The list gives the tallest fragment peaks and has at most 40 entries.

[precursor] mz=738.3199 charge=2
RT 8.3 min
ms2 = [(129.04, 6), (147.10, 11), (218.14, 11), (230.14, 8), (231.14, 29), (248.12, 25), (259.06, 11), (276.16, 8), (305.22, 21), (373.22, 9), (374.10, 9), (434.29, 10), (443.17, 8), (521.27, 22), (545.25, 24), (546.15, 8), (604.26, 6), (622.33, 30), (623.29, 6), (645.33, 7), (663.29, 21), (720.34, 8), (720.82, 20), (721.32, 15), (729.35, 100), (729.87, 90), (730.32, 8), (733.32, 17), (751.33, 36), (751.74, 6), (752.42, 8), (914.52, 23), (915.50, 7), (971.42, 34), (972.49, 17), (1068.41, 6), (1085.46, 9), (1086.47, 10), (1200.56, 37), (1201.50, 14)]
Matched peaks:
129.04  y(1)-H2O
147.10  y(1)
218.14  y(2)
248.12  a(2)
259.06  b(2)-NH3
276.16  b(2)
305.22  y(3)
373.22  b(3)-H2O
374.10  b(3)-NH3
434.29  y(4)
521.27  y(5)
545.25  b(5)-NH3
546.15  b(5)-NH3 isotope
604.26  y(6)-H2O
622.33  y(6)
623.29  y(6) isotope
729.35  prec-H2O++
733.32  y(7)-H2O
751.33  y(7)
914.52  y(8)
915.50  y(8) isotope
971.42  y(9)
972.49  y(9) isotope
1068.41  y(10)-NH3
1085.46  y(10)
1200.56  y(11)
1201.50  y(11) isotope
Best candidate: QFDNGYETSESAK
Probability: 0.99
Mods: none
Formula: C62H90N16O26
Theoretical neutral mass: 1474.6212 Da
Mass error: +2.7 ppm
Bond coverage: 11 of 12
Taxon: Nitrosopumilus maritimus

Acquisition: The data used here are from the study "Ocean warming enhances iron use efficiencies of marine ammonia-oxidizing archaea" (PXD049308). The sample is from Nitrosopumilus maritimus SCM1. Conditions of this sample: strain: SCM1; material: whole cells; medium: trace metal clean medium with 1 mM ammonia. Digested with trypsin. Instrument: Orbitrap Fusion. MS2 resolution: low (0.5 m/z tolerance).